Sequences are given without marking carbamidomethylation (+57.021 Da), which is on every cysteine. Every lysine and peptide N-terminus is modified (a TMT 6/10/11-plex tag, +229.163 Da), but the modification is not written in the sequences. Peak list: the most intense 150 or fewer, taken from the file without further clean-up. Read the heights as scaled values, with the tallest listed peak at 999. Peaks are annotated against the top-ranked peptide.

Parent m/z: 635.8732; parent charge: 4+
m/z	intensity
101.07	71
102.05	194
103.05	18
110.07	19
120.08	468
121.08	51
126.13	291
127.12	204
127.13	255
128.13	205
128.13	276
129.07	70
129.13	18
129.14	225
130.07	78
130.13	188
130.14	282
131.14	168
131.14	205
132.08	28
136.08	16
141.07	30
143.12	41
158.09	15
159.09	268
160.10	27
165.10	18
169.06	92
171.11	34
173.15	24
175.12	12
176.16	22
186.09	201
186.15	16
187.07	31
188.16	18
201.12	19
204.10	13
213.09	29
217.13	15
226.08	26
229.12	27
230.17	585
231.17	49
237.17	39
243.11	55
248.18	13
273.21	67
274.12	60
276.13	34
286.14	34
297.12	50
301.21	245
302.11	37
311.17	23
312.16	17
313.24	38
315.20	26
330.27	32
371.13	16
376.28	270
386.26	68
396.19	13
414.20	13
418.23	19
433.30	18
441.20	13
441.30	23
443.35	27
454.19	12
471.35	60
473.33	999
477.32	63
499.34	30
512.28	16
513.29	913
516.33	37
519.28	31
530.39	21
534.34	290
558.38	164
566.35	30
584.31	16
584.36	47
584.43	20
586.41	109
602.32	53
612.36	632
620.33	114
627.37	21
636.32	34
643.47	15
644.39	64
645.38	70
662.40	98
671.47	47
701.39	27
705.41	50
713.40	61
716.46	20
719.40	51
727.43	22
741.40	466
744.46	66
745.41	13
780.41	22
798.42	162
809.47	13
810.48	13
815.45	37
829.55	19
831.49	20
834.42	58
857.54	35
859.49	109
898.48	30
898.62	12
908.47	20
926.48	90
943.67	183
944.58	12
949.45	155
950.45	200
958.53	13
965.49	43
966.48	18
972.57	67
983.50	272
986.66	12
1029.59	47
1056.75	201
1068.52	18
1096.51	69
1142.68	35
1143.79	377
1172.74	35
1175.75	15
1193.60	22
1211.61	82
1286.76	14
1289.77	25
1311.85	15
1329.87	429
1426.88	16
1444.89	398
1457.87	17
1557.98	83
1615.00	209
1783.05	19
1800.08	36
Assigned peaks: 376.28 = y(1)+, 473.33 = y(2)+, 237.17 = y(2)++, 586.41 = y(3)+, 943.67 = y(4)+, 1056.75 = y(5)+, 1143.79 = y(6)+, 1329.87 = y(7)+, 1444.89 = y(8)+, 1557.98 = y(9)+, 1615.00 = y(10)+, 1800.08 = y(12)+, 301.21 = b(1)+, 513.29 = b(3)+, 612.36 = b(4)+, 741.40 = b(5)+, 798.42 = b(6)+, 926.48 = b(7)+, 983.50 = b(8)+, 1211.61 = b(10)+, 1311.85 = y(7)-H2O+, 1426.88 = y(8)-H2O+, 1783.05 = y(12)-NH3+, 780.41 = b(6)-H2O+, 908.47 = b(7)-H2O+, 965.49 = b(8)-H2O+, 966.48 = b(8)-NH3+, 1193.60 = b(10)-H2O+, 273.21 = a(1)+, 584.36 = a(4)+, 713.40 = a(5)+, 898.48 = a(7)+, 143.12 = internal GL-CO, 158.09 = internal GQ-CO, 169.06 = internal EG-H2O, 171.11 = internal GL, 186.09 = internal GQ, 187.07 = internal EG, 201.12 = internal SL, 213.09 = internal PD, 229.12 = internal VE, 243.11 = internal GQG, 274.12 = internal WS, 286.14 = internal VEG, 302.11 = internal DW, 312.16 = internal PDV, 414.20 = internal VEGQ, 441.20 = internal PDVE, 443.35 = internal LK-CO, 471.35 = internal LK, 558.38 = internal SLK, 584.43 = internal LKI, 671.47 = internal SLKI, 744.46 = internal WSLK, 101.07 = imm Q, 102.05 = imm E, 159.09 = imm W, 230.17 = intact tag, 126.13 = reporter ion, 127.12 = reporter ion, 127.13 = reporter ion, 128.13 = reporter ion, 128.13 = reporter ion, 129.13 = reporter ion, 129.14 = reporter ion, 130.13 = reporter ion, 130.14 = reporter ion, 131.14 = reporter ion, 131.14 = reporter ion, 160.10 = imm W isotope, 231.17 = intact tag isotope
Ranking:
1. APDVEGQGLDWSLKIPK (99%)
PTMs: only the fixed ones
Theoretical neutral mass: 2539.4619 Da
Precursor mass error: +0.7 ppm
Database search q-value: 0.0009
From protein: Neuroblast differentiation-associated protein AHNAK (AHNAK, Q09666)
Position in protein: 1112-1128
Species: Homo sapiens
Residues the ladder does not order: P2-D3

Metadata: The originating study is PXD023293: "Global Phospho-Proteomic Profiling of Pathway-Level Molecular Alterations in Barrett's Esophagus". The specimen is from Homo sapiens. Recorded for this sample: material: esophageal biopsy; multiplexed: Barrett's esophagus, paired adjacent normal and non-Barrett's control biopsies. Digestion of the proteins employed trypsin. The peptides were measured on Q Exactive HF-X. Peaks come from MaxQuant's processed lists, in which most multiply charged fragments are given as 1+.